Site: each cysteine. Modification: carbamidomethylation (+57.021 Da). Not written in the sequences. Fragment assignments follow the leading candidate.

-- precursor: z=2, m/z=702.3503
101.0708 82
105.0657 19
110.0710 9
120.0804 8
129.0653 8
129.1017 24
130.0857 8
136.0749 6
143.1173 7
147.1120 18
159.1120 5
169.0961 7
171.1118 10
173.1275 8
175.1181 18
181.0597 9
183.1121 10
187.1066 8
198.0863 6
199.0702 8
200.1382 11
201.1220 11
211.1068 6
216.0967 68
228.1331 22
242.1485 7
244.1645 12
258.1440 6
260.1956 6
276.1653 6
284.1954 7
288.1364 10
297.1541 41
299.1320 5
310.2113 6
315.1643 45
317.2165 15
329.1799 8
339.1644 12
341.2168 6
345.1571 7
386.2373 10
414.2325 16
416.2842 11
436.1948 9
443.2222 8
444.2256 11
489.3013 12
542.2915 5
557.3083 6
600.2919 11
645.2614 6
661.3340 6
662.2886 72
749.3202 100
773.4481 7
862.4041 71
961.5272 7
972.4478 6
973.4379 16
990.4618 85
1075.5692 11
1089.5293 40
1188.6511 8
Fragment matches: {"y1 +R": 175.1181, "y2 +T": 276.1653, "y3 +C": 436.1948, "y5 +PE": 662.2886, "y6 +S": 749.3202, "y7 +L": 862.4041, "y8 +Q": 990.4618, "y9 +V": 1089.5293, "b2 +VS": 187.1066, "b3 +Q": 315.1643, "b4 +V": 414.2325, "b5 +Q": 542.2915, "y5-NH3": 645.2614, "y8-H2O": 972.4478, "y8-NH3": 973.4379, "y10-H2O^2": 600.2919, "b2-H2O": 169.0961, "b3-H2O": 297.1541, "a2": 159.1120, "a4": 386.2373, "int LS-CO": 173.1275, "int LS-H2O": 183.1121, "int SQ-H2O": 198.0863, "int QV-CO": 200.1382, "int LS": 201.1220, "int SQ": 216.0967, "int QV": 228.1331, "int QL": 242.1485, "int QLS": 329.1799, "int VQL": 341.2168, "int SQVQ": 443.2222, "Imm-Q": 101.0708}
Possible peptides: {"VSQVQLSPECTR": "99%"}
Mods: only the fixed ones
Monoisotopic mass: 1402.6875 Da
Bond coverage: 9 of 11
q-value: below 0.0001
Precursor neutral mass: 1402.686 Da
Residues the ladder does not order: V1-S2, P8-E9

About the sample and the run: The analysed material came from Sparus aurata. Recorded for this sample: material: skin mucus; treatment: hypoxia. Peptides were produced with trypsin as the protease. Tandem mass spectra were obtained on Q Exactive.